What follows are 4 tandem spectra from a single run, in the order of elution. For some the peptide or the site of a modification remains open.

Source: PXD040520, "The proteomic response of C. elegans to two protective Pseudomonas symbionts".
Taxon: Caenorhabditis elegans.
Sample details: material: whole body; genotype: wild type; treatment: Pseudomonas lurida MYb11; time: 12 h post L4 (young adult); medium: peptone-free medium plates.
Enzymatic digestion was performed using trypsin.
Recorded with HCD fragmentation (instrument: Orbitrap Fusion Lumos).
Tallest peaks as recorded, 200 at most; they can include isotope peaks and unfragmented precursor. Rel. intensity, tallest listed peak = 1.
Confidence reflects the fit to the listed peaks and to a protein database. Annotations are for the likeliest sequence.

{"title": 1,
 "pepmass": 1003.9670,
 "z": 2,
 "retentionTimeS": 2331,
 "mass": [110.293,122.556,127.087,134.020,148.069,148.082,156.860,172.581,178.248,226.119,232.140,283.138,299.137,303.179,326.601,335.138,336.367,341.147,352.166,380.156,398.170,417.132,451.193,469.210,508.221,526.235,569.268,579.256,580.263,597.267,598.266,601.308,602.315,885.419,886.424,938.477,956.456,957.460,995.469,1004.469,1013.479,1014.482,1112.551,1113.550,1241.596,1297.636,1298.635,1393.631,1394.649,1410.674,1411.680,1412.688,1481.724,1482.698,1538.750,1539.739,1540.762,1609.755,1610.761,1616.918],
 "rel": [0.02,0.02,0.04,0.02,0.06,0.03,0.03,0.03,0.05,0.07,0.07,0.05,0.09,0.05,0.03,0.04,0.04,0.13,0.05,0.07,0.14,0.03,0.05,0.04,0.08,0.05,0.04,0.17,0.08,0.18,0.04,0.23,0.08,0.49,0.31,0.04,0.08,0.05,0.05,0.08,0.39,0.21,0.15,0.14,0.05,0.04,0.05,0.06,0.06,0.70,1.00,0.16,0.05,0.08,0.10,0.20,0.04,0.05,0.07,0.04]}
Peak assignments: no ion series assigned
Top candidate: not identified

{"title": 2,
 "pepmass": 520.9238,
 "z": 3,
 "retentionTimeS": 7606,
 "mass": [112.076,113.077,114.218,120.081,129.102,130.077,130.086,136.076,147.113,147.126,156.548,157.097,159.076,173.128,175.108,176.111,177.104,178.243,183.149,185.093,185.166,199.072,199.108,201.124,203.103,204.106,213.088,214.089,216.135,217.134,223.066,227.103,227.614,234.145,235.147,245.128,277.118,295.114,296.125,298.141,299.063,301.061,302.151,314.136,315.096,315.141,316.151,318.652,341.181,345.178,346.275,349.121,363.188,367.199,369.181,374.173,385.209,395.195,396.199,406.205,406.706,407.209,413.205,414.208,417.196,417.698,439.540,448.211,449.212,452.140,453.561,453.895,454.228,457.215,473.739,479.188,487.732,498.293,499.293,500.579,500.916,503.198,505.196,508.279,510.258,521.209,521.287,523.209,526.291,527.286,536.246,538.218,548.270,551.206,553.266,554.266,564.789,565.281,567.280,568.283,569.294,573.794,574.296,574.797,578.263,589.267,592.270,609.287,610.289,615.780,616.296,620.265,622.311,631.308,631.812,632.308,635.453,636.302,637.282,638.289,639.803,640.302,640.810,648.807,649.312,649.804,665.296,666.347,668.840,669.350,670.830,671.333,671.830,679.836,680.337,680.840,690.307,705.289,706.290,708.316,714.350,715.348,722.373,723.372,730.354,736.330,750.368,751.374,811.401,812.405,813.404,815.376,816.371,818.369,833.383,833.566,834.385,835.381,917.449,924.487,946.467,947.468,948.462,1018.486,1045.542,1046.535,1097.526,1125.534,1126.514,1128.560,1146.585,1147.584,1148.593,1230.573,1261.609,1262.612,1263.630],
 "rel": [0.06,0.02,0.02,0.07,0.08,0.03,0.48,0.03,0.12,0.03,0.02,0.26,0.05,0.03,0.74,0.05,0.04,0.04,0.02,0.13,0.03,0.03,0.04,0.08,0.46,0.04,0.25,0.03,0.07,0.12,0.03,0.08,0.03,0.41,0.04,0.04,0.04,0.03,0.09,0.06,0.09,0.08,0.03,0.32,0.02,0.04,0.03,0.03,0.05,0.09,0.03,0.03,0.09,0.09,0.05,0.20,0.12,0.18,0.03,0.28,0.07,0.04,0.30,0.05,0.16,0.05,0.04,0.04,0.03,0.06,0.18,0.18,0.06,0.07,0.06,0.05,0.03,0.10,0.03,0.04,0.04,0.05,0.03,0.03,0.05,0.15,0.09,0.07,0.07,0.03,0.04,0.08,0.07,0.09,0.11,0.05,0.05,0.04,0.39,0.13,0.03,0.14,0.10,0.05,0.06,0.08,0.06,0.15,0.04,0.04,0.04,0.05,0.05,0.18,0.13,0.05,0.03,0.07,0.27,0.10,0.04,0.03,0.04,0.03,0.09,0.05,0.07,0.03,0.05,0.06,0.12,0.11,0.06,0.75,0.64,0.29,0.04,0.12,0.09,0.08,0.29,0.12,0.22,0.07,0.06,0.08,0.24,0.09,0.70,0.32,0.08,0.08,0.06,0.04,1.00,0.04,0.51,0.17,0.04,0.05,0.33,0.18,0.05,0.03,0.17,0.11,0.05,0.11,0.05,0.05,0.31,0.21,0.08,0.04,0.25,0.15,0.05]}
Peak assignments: no ion series assigned
Top candidate: unidentified

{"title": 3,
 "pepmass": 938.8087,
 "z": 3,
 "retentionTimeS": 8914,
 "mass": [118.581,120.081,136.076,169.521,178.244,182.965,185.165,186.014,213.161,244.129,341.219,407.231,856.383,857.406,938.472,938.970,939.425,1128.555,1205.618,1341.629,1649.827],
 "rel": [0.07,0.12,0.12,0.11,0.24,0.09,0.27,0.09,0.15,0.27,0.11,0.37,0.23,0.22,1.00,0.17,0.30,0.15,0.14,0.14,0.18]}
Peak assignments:
immonium F: 120.081
immonium Y: 136.076
a_2: 185.165
b_2: 213.161
internal-KD: 244.129
b_3: 341.219
y_3: 407.231
y_8: 856.383
y_15^2: 857.406
precursor^3: 938.472
y_15-CH4SO: 1649.827
Top candidate: VLQAFGELLEPFEKDQIGSSAM(+15.99)PYK via the M+1 peak
ID confidence: 0.60

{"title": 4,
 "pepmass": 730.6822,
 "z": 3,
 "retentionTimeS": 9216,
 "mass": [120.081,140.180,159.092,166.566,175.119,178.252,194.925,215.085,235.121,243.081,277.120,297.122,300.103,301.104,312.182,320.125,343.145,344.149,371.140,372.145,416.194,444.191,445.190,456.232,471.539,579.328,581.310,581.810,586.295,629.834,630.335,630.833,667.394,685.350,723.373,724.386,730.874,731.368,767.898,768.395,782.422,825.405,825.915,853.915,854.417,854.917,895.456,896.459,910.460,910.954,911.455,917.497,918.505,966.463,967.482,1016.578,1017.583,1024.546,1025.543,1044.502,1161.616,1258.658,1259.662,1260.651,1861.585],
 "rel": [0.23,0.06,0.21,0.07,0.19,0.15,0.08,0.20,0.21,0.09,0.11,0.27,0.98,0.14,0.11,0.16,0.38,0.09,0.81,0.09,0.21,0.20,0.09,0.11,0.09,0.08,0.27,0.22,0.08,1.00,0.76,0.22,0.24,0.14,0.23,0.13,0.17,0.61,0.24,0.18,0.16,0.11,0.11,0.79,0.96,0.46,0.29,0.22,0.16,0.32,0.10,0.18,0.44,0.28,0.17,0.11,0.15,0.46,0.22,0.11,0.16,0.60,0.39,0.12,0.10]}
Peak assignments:
immonium F: 120.081
y_1: 175.119
a_2: 215.085
internal-PH: 235.121
b_2: 243.081
internal-FE: 277.120
b_3: 300.103
b_3 M+1: 301.104
y_2: 312.182
internal-GDF: 320.125
a_4: 343.145
a_4 M+1: 344.149
b_4: 371.140
b_4 M+1: 372.145
y_9^2: 581.310
y_9^2 M+1: 581.810
y_10^2: 629.834
y_10^2 M+1: 630.335
y_10^2 M+2: 630.833
y_5: 667.394
y_11-H2O^2: 685.350
y_12^2: 767.898
y_12^2 M+1: 768.395
y_6: 782.422
y_13^2: 825.405
y_14^2: 853.915
y_14^2 M+1: 854.417
y_14^2 M+2: 854.917
y_15^2: 910.460
y_15^2 M+1: 910.954
y_15^2 M+2: 911.455
y_8: 1024.546
y_8 M+1: 1025.543
y_9: 1161.616
y_10: 1258.658
y_10 M+1: 1259.662
Top candidate: C(+39.99)VGAIGDFEPHELDELLHR
ID confidence: 0.75